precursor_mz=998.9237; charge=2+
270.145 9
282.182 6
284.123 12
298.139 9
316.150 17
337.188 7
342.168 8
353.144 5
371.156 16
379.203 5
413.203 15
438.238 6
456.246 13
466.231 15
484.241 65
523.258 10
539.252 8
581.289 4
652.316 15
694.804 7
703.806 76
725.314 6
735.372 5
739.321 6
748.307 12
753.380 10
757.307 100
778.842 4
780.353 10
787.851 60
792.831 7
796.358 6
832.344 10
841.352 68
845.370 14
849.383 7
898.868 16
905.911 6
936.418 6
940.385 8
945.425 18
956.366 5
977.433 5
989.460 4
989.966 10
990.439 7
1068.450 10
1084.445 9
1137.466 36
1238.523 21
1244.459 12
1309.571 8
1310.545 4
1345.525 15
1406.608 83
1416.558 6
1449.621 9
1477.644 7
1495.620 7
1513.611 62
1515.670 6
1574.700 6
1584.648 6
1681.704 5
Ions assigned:
ion	m/z
y5	539.252
y7	739.321
y8	796.358
y11	1084.445
y12	1244.459
y13	1345.525
y14	1416.558
y15	1513.611
y15++	757.307
y16	1584.648
y16++	792.831
y17	1681.704
y17++	841.352
y18++	898.868
b3	316.150
b4	413.203
b5	484.241
b6	581.289
b8	753.380
y15-CH4SO	1449.621
y15-H2O	1495.620
y15-CH4SO++	725.314
y15-H2O++	748.307
y17-H2O++	832.344
b3-H2O	298.139
b5-H2O	466.231
b8-H2O	735.372
a5	456.246
internal PAT	270.145
internal DPA	284.123
internal PAPA	337.188
internal SDPA	371.156
internal PAPAT	438.238
Rank 1: ISDPAPATC(+57.02)GAC(+57.02)GAEGSM(+15.99)TK
Confidence: 0.99
Lower-ranked matches: none
Modifications: carbamidomethylation on C9, carbamidomethylation on C12 and oxidation on M18
Formula: C78H129N23O32S3
Monoisotopic mass: 1995.8336 Da
Share of listed intensity explained: 55%
Bond coverage: 11 of 19
From protein: Regulatory protein, FmdB family (MXAN_3699, Q1D637)
Taxon: Myxococcus xanthus

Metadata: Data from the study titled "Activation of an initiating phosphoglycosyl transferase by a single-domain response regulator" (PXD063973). Origin (species): Myxococcus xanthus DK 1622. Conditions of this sample: strain: DK1622 background; material: cells. Proteolysis: trypsin. The mass spectrometer used was Orbitrap Exploris 480, with HCD as the fragmentation method.